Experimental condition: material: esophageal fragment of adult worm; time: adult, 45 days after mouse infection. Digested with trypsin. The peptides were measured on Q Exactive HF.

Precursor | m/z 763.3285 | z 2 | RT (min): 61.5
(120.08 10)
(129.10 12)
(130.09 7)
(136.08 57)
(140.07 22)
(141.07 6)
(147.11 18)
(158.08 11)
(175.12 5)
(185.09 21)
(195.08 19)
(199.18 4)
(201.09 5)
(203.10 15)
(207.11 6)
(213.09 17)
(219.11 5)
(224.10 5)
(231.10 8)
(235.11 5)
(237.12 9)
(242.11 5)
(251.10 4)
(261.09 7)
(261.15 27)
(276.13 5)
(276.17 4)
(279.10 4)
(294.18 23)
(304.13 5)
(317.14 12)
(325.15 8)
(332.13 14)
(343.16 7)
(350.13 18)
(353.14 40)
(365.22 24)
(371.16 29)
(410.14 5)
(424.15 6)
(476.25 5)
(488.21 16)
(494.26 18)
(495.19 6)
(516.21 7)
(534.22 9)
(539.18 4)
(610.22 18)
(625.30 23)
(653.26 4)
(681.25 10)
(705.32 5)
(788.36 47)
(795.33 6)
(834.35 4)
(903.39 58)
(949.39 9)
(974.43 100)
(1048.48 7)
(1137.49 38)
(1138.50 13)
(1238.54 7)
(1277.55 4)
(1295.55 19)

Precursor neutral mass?
Using (m/z − 1.00728) × 2, the mass is 1524.642 Da.

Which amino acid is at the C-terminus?
The residue is lysine (K).

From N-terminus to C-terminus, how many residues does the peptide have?
Its length is 13 residues.

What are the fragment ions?
  974.43 y8
  903.39 y7
  136.08 imm. Y
  788.36 y6
  1137.49 y9
  371.16 b4-H2O
  365.22 y3
  625.30 y5
  294.18 y2
  1295.55 y11
  494.26 y4
  350.13 YAD internal
  147.11 y1
  213.09 b2-H2O
  203.10 a2
  332.13 MEA internal
  129.10 y1-H2O
  120.08 imm. F
  534.22 b5-H2O
  231.10 b2
  261.09 ME internal
  130.09 y1-NH3
  1238.54 y10
  424.15 YME internal
  495.19 YMEA internal
  207.11 YA-CO internal
  201.09 EA internal
  410.14 DYM internal
  219.11 AF internal
  476.25 y4-H2O
  235.11 YA internal
  539.18 DYME internal
  251.10 DY-CO internal
  1277.55 y11-H2O
  276.17 y2-H2O
  279.10 DY internal

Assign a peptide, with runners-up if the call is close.
ETGTYADYMEAFK
Reliability: 0.99

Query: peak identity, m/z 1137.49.
Identity of m/z 1137.49: y9 - the last 9 residues (YADYMEAFK), charge 1+.

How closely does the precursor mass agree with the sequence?
theoretical_mz=763.3294; error=-1.2 ppm.

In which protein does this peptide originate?
Myosin light chain (Q9Y1U7), residues 81 to 93; number of other genes with the same peptide: 1.